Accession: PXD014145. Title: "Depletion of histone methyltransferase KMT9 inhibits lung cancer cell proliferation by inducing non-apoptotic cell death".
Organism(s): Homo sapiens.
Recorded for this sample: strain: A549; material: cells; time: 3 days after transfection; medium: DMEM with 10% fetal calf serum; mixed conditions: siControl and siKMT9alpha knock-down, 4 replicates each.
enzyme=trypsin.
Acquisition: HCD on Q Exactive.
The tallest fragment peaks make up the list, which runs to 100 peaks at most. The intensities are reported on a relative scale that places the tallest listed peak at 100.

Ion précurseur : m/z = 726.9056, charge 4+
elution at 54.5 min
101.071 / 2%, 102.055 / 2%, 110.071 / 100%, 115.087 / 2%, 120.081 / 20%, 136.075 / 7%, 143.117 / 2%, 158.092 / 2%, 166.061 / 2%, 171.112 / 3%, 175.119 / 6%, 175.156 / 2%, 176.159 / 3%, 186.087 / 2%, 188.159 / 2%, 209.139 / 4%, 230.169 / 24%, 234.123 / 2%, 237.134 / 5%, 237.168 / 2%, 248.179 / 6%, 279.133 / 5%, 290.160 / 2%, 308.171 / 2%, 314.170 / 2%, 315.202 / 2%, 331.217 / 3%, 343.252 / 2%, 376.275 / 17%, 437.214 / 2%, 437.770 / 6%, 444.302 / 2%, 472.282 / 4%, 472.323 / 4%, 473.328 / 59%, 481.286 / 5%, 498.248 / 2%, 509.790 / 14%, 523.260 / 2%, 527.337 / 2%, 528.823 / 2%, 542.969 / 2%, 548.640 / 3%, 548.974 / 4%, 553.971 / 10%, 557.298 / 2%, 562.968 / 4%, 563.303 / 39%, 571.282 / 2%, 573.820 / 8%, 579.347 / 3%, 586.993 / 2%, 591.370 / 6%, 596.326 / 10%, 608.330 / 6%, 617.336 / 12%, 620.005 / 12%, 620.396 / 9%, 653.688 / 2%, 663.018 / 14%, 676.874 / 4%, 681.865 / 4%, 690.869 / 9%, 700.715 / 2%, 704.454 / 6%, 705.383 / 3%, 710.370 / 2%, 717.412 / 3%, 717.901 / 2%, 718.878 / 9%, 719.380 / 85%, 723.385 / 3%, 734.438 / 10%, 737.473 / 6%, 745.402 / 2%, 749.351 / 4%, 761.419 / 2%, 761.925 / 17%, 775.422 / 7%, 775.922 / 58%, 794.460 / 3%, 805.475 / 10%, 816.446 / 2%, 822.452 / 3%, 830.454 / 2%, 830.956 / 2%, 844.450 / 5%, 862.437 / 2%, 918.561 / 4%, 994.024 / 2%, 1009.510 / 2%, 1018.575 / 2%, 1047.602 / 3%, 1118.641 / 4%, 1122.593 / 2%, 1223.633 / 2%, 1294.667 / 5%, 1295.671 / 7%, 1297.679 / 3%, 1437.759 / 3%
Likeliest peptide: [TMT6plex]-K[TMT6plex]GVC[Carbamidomethyl]DQSFGIHVAELANFPK[TMT6plex] [99%]
Molecular formula: C123[13C]12H213N30[15N]3O35S
Theoretical neutral mass: 2903.5936 Da
Bonds covered: 15 of 19
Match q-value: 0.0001
Source protein: DNA mismatch repair protein Msh2 (MSH2, P43246)
Protein positions: 819-838
Observed mass: 2903.593 Da
Assignments: 376.28 [y1+], 473.33 [y2+], 237.17 [y2++], 620.40 [y3+], 734.44 [y4+], 805.48 [y5+], 918.56 [y6+], 1047.60 [y7+], 1118.64 [y8+], 586.99 [y14+++], 1018.58 [b5+], 509.79 [b5++], 573.82 [b6++], 617.34 [b7++], 690.87 [b8++], 1437.76 [b9+], 719.38 [b9++], 775.92 [b10++], 844.45 [b11++], 563.30 [b11+++], 596.33 [b12+++], 620.01 [b13+++], 994.02 [b14++], 663.02 [b14+++], 700.72 [b15+++], 717.41 [y4-NH3+], 608.33 [b7-H2O++], 681.87 [b8-H2O++], 710.37 [b9-H2O++], 143.12 [internal-GI-CO], 158.09 [internal-AN-CO], 171.11 [internal-GI], 186.09 [internal-AN], 209.14 [internal-HV-CO], 237.13 [internal-HV], 308.17 [internal-GIH], 314.17 [internal-AEL], 437.21 [internal-HVAE], 101.07 [immonium Q], 102.06 [immonium E], 110.07 [immonium H], 120.08 [immonium F], 230.17 [whole tag]